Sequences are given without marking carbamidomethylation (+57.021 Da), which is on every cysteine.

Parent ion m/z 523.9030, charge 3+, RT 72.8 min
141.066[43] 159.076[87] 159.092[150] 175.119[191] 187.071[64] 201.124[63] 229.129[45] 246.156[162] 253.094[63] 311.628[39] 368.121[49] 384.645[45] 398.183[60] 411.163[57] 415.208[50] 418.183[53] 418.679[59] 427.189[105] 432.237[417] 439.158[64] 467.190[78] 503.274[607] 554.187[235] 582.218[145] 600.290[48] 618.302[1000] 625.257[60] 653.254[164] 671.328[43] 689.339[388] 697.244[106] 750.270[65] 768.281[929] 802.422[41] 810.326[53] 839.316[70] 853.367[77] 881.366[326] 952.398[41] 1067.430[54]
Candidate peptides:
1) ADDHDVDLADAWAR, very strong
Modifications: none; Elemental formula: C66H96N20O25; Error: +1.0 ppm; Backbone bonds with an ion: 11 of 13; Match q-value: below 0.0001; From protein: Probable antitoxin MazE2 (mazE2, O06779); Residues: 6-19
Ion assignments:
  175.12 y1
  246.16 y2
  432.24 y3
  503.27 y4
  618.30 y5
  689.34 y6
  802.42 y7
  187.07 b2
  439.16 b4
  554.19 b5
  653.25 b6
  768.28 b7
  384.65 b7 2+
  881.37 b8
  952.40 b9
  1067.43 b10
  229.13 y2-NH3
  415.21 y3-NH3
  600.29 y5-H2O
  671.33 y6-H2O
  750.27 b7-H2O
  159.08 a2
  411.16 a4
  625.26 a6
  853.37 a8
  253.09 internal-DH
  368.12 internal-DDH
  467.19 internal-DHDV
  159.09 imm W

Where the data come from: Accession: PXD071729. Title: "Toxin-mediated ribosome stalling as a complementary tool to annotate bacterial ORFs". The sample is from Mycobacterium tuberculosis H37Rv. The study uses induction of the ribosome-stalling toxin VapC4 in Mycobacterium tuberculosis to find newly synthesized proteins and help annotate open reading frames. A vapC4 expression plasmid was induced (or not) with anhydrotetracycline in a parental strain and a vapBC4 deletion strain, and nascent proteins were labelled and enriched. Digest: trypsin. Measurements were performed with Orbitrap Eclipse as the instrument.